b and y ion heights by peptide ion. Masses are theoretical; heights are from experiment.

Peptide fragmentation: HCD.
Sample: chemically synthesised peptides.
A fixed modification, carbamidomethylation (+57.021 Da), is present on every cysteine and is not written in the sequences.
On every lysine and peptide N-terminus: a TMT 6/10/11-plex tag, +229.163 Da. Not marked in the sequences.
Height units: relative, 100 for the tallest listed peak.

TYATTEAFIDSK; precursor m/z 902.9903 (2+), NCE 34
331.218	30	b1
376.276	14	y1
463.308	100	y2
494.281	24	b2
565.318	26	b3
578.335	23	y3
666.366	15	b4
691.419	14	y4
767.414	8	b5
838.487	13	y5
896.456	21	b6
909.524	16	y6
967.493	17	b7
1038.567	6	y7
1114.562	12	b8
1139.615	8	y8
1227.646	6	b9
1240.662	10	y9
1311.699	8	y10
1342.673	19	b10
1429.705	1	b11
1474.763	6	y11

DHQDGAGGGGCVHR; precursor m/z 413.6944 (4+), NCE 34
156.593	13	y2(2+)
175.119	67	y1
206.127	6	y3(2+)
241.632	19	b2(2+)
286.142	13	y4(2+)
305.661	32	b3(2+)
312.178	100	y2
314.653	12	y5(2+)
343.164	25	y6(2+)
345.197	49	b1
363.174	43	b4(2+)
371.674	29	y7(2+)
391.685	57	b5(2+)
400.185	48	y8(2+)
411.246	68	y3
427.204	20	b6(2+)
435.704	5	y9(2+)
455.714	43	b7(2+)
482.256	78	b2
484.225	38	b8(2+)
512.736	46	b9(2+)
541.247	17	b10(2+)
571.277	26	y4
610.315	6	b3
628.298	15	y5
685.320	12	y6
725.342	9	b4
742.341	11	y7
799.363	29	y8
1081.486	6	b10

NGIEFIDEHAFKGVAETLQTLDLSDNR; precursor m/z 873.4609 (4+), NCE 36
175.119	16	y1
289.162	99	y2
344.213	9	b1
401.235	7	b2
404.189	7	y3
491.221	26	y4
514.319	16	b3
604.305	73	y5
620.673	35	b12(3+)
639.681	43	b13(3+)
642.825	57	b9(2+)
643.361	65	b4
663.699	25	y16(3+)
672.703	58	b14(3+)
678.343	42	b10(2+)
696.382	39	b15(3+)
719.332	79	y6
739.397	60	b16(3+)
751.878	10	b11(2+)
773.079	63	b17(3+)
782.087	6	y19(3+)
790.430	51	b5
810.774	27	b18(3+)
825.101	4	y20(3+)
832.416	55	y7
853.460	42	b19(3+)
887.143	9	b20(3+)
903.514	20	b6
930.506	20	b12(2+)
933.464	100	y8
959.017	8	b13(2+)
963.180	9	b22(3+)
995.044	17	y16(2+)
1008.551	17	b14(2+)
1018.541	96	b7
1044.070	12	b15(2+)
1061.522	69	y9
1068.578	41	y17(2+)
1104.097	49	y18(2+)
1108.591	27	b16(2+)
1147.583	72	b8
1159.115	22	b17(2+)
1172.627	14	y19(2+)
1174.606	23	y10
1215.657	17	b18(2+)
1275.654	18	y11
1279.686	9	b19(2+)
1284.642	5	b9
1294.661	13	y21(2+)
1404.697	10	y12
1475.734	15	y13
1631.823	7	y15

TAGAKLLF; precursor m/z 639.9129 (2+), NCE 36
166.086	1	y1
279.170	2	y2
331.218	31	b1
402.255	21	b2
444.289	62	b5(2+)
459.276	15	b3
500.831	95	b6(2+)
530.314	21	b4
557.373	100	b7(2+)
749.512	16	y4
820.549	8	y5
877.571	29	y6
887.571	3	b5
948.608	41	y7
1000.656	2	b6